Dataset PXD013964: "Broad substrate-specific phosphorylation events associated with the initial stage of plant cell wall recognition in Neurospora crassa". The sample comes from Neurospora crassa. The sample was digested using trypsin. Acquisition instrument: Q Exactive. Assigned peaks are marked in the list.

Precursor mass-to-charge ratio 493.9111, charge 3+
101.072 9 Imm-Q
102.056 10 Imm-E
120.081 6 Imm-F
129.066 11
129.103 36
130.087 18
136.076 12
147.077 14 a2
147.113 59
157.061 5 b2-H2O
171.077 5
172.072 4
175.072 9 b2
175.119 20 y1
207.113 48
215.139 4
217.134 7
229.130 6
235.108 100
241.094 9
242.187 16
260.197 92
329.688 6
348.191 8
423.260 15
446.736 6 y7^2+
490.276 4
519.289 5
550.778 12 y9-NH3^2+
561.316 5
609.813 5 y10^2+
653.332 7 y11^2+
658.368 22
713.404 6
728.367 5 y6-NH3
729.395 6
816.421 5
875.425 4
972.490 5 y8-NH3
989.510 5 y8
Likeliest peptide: SSSTQPFGEEVRR
Certainty: 0.90
Other contenders: none
Elemental formula: C61H98N20O23 | Theoretical neutral mass: 1478.7114 Da | Bond coverage: 5 of 12 | Organism: Neurospora crassa | Neutral mass: 1478.711 Da | Residues whose order the peaks leave open: T4-Q5, F7-R12